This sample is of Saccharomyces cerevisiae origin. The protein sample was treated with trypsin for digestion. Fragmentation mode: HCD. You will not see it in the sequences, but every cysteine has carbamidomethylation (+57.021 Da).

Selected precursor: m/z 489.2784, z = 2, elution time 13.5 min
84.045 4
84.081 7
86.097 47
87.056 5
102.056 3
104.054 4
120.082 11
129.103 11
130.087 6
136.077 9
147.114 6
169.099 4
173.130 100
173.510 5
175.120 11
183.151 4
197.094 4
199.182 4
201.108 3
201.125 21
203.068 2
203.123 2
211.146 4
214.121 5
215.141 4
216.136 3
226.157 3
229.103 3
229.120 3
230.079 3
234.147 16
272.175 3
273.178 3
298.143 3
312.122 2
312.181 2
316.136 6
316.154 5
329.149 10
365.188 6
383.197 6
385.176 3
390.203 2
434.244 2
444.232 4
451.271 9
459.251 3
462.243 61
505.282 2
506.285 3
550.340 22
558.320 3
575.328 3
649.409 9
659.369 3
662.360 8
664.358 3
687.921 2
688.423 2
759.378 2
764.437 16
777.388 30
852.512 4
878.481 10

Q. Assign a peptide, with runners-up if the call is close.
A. VNDVVYIR
Chance of being right: 99%
Other contenders: nothing close

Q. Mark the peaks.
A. 86.097 [L/I immonium], 550.340 [y4], 764.437 [y6], 175.120 [y1], 878.481 [y7], 329.149 [b3], 451.271 [y3], 649.409 [y5], 136.077 [Y immonium], 87.056 [N immonium], 214.121 [b2], 197.094 [b2-NH3], 434.244 [y3-NH3], 312.122 [b3-NH3]

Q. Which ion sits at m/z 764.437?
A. You are looking at y6 at m/z 764.437, which corresponds to the last 6 residues (DVVYIR), charge 1+.

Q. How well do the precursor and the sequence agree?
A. By calculation the m/z is 489.2744, which means an error of +8.2 ppm.

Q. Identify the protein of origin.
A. Protein SCP160 (SCP160, P06105), residues 1196 to 1203.

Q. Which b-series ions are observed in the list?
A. b2 and b3.